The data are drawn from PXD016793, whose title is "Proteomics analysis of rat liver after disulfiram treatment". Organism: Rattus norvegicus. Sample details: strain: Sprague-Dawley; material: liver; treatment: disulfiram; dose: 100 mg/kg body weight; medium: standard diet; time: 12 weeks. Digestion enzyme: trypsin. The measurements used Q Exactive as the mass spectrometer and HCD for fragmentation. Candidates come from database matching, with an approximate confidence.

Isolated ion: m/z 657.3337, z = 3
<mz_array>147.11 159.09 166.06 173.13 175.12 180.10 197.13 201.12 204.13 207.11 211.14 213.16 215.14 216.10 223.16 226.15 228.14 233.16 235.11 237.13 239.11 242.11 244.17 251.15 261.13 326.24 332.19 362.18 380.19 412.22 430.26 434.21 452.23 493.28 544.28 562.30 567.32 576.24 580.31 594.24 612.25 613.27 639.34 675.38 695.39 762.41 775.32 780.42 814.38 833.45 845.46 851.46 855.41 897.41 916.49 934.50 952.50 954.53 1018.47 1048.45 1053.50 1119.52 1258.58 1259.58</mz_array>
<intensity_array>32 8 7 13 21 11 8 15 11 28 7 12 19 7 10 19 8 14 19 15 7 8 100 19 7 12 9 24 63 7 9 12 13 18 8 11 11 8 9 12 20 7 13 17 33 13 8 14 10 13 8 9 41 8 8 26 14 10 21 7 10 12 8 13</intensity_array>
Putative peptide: ELHLSLSATYC[Carbamidomethyl]GAHSVPK 0.99
Bonds covered: 13 of 17
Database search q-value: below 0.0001
Ion assignments: 244.17: y2 | 380.19: b3 | 855.41: y8 | 695.39: y7 | 147.11: y1 | 934.50: b9-H2O | 362.18: b3-H2O | 1018.47: y9 | 215.14: a2 | 251.15: int LH | 226.15: y2-H2O | 493.28: b4 | 675.38: b6-H2O | 201.12: int LS | 780.42: b7 | 952.50: b9 | 762.41: b7-H2O | 1259.58: y12-H2O | 833.45: b8-H2O | 173.13: int LS-CO | 1119.52: y10 | 567.32: y5 | 562.30: b5-H2O | 223.16: int LH-CO | 814.38: b15^2 | 430.26: y4 | 580.31: b5 | 851.46: b8 | 197.13: int VP